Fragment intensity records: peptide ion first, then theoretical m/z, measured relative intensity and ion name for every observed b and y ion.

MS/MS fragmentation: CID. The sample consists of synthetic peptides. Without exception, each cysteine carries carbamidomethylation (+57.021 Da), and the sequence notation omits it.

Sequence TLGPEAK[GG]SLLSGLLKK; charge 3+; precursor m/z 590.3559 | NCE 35
215.139; 3 (b2)
558.397; 1 (y5)
636.406; 1 (y11^2)
645.429; 2 (y6)
749.454; 9 (y13^2)
758.513; 1 (y7)
777.964; 100 (y14^2)
834.506; 1 (y15^2)

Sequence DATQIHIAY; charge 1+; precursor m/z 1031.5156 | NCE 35
503.261; 9 (y4)
529.262; 4 (b5)
616.345; 2 (y5)
666.321; 40 (b6)
744.404; 2 (y6)
779.405; 100 (b7)
845.452; 2 (y7)
850.442; 59 (b8)
916.489; 5 (y8)

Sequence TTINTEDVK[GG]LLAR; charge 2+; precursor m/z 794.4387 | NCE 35
246.156; 24 (y2)
316.187; 2 (b3)
359.240; 33 (y3)
407.269; 1 (y6^2)
430.230; 8 (b4)
472.324; 70 (y4)
529.304; 4 (y8^2)
531.277; 11 (b5)
558.780; 6 (b9^2)
579.828; 13 (y9^2)
615.322; 3 (b10^2)
636.849; 55 (y10^2)
660.320; 6 (b6)
671.864; 4 (b11^2)
693.391; 100 (y11^2)
707.383; 3 (b12^2)
714.462; 94 (y5)
743.915; 12 (y12^2)
775.347; 23 (b7)
813.531; 40 (y6)
874.415; 16 (b8)
928.557; 71 (y7)
1057.600; 68 (y8)
1116.553; 16 (b9)
1158.648; 50 (y9)
1229.637; 14 (b10)
1272.691; 46 (y10)
1342.721; 27 (b11)
1385.775; 7 (y11)
1413.758; 17 (b12)